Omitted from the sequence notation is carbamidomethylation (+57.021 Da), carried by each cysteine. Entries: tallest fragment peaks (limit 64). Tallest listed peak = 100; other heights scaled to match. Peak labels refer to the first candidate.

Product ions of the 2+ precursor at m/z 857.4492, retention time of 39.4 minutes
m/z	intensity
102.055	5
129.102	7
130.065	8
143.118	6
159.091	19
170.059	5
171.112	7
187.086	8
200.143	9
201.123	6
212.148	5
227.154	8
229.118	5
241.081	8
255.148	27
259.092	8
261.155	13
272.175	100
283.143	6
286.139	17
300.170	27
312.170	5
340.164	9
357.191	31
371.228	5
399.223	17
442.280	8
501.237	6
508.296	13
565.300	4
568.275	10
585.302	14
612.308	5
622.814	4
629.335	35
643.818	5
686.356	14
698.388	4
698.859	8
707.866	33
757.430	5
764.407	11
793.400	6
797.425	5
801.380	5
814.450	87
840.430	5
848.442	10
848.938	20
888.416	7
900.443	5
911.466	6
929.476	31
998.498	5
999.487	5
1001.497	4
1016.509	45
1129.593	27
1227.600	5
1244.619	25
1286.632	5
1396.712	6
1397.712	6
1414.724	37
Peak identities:
ion	m/z
y2 +NK	261.16
y5 +PRD	629.34
y6 +K	757.43
y7 +G	814.45
y8 +N[+0.9840]	929.48
y9 +S	1016.51
y10 +L	1129.59
y10++	565.30
y11 +D	1244.62
y11++	622.81
y13 +GL	1414.72
y13++	707.87
y14++ +I	764.41
b2 +WI	300.17
b3 +G	357.19
b5 +LD	585.30
b6 +L	698.39
b8 +SN[+0.9840]	900.44
y1-H2O	129.10
y5-NH3	612.31
y7-NH3	797.43
y8-H2O	911.47
y9-H2O	998.50
y9-NH3	999.49
y11-NH3	1227.60
y13-H2O	1396.71
y13-H2O++	698.86
a2	272.18
parent-H2O++	848.44
parent-NH3++	848.94
internal IG-CO	143.12
internal IG	171.11
internal LS	201.12
internal LD	229.12
internal GLD	286.14
internal IGLD	399.22
W immonium	159.09
y13-H2O isotope	1397.71
Rank 1: WIGLDLSN[+0.9840]GKPRDNK (very strong)
Calculated mass: 1712.8846 Da
Precursor mass error: -0.4 ppm
Share of listed intensity explained: 78%
Bonds covered: 11 of 14
Source protein: T-complex protein 1 subunit alpha (TCP1, P17987)
Species: Homo sapiens
Measured neutral mass: 1712.884 Da
Order not fixed by the main ion series: P11-D13, N14-K15

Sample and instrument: The sample derives from Homo sapiens. The sample: strain: HEK293; material: cells; extract: total proteome; method: SILAC labelling; fraction: 04. Proteins were subjected to digestion with trypsin. Method used for fragmentation: HCD.